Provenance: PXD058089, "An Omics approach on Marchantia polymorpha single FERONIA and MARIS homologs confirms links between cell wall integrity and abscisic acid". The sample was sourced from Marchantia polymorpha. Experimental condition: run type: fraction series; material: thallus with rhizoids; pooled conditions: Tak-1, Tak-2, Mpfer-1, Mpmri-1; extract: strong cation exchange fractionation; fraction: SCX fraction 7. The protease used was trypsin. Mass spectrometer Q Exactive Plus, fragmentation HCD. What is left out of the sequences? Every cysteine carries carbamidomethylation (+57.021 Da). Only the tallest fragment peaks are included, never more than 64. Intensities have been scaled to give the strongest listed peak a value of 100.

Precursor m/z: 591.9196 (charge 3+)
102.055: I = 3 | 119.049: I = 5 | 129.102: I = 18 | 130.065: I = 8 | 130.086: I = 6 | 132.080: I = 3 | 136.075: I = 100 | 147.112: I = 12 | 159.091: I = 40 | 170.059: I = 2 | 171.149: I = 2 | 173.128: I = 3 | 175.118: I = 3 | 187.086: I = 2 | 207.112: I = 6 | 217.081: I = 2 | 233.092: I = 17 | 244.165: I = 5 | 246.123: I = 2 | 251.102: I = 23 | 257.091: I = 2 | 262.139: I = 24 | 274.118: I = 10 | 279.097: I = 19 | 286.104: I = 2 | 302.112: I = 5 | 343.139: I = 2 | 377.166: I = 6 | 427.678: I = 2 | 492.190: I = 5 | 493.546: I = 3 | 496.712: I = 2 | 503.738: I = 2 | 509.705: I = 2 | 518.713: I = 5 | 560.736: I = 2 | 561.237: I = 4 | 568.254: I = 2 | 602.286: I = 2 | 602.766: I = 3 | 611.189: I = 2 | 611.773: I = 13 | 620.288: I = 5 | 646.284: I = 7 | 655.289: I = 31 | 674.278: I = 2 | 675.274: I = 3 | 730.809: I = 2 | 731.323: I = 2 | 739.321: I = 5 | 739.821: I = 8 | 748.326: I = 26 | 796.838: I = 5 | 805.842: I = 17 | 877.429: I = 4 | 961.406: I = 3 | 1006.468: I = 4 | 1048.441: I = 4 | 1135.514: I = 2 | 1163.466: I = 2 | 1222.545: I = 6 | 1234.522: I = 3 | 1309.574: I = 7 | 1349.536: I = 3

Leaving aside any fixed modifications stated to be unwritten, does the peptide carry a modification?
No, none to report.

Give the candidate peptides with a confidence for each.
YDWSSEEEKKDDDK
Match probability: 99%
Runners-up: n/a

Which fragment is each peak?
102.055 -> imm. E, 129.102 -> y1-H2O, 130.086 -> y1-NH3, 136.075 -> imm. Y, 147.112 -> y1, 159.091 -> imm. W, 217.081 -> internal SE, 246.123 -> internal WS-CO, 251.102 -> a2, 262.139 -> y2, 274.118 -> internal WS, 279.097 -> b2, 302.112 -> internal DW, 377.166 -> y3, 492.190 -> y4, 503.738 -> y8²⁺, 568.254 -> y9²⁺, 602.766 -> y10-H2O²⁺, 611.773 -> y10²⁺, 620.288 -> y5, 646.284 -> y11-H2O²⁺, 655.289 -> y11²⁺, 739.321 -> y12-H2O²⁺, 739.821 -> y12-NH3²⁺, 748.326 -> y12²⁺, 796.838 -> y13-H2O²⁺, 805.842 -> y13²⁺, 877.429 -> y7, 1006.468 -> y8, 1135.514 -> y9, 1222.545 -> y10, 1309.574 -> y11

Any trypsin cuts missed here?
Number missed: 2, directly after K9 and K10.

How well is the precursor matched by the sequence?
The m/z should be 591.9198 in theory, so the error is -0.4 ppm.